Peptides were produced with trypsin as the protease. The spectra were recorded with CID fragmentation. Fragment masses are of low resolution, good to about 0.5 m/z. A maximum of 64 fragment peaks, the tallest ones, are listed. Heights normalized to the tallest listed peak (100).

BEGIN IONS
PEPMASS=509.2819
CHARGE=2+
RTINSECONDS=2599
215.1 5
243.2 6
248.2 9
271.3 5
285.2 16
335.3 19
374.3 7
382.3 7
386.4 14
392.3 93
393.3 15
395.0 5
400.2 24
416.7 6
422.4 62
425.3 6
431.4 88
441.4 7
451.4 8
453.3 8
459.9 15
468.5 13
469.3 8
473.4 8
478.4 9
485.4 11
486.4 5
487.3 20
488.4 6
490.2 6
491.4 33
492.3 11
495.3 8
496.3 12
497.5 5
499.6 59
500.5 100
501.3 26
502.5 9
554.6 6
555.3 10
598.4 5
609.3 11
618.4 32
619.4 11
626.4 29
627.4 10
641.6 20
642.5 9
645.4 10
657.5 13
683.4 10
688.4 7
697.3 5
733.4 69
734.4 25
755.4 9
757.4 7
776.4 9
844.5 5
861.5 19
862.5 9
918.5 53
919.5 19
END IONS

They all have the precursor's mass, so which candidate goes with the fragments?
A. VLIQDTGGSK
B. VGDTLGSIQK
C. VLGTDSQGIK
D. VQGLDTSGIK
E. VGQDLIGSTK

Candidate E. The b and y ions that match come to 2 for A, 6 for B, 4 for C, 4 for D and 13 for E.

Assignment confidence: 99%
Interpreted peaks: y2 (248.2); b3 (285.2); y3 (335.3); y4-H2O (374.3); b4-H2O (382.3); y4 (392.3); y4 isotope (393.3); b4 (400.2); y8-H2O++ (422.4); y8++ (431.4); y9++ (459.9); y5-H2O (487.3); y5-H2O isotope (488.4); b5-H2O (495.3); b5-NH3 (496.3); b5-NH3 isotope (497.5); precursor-H2O++ (500.5); a6 (598.4); b6-NH3 (609.3); y6 (618.4); y6 isotope (619.4); b6 (626.4); b6 isotope (627.4); b7 (683.4); y7 (733.4); y7 isotope (734.4); y8-NH3 (844.5); y8 (861.5); y8 isotope (862.5); y9 (918.5); y9 isotope (919.5)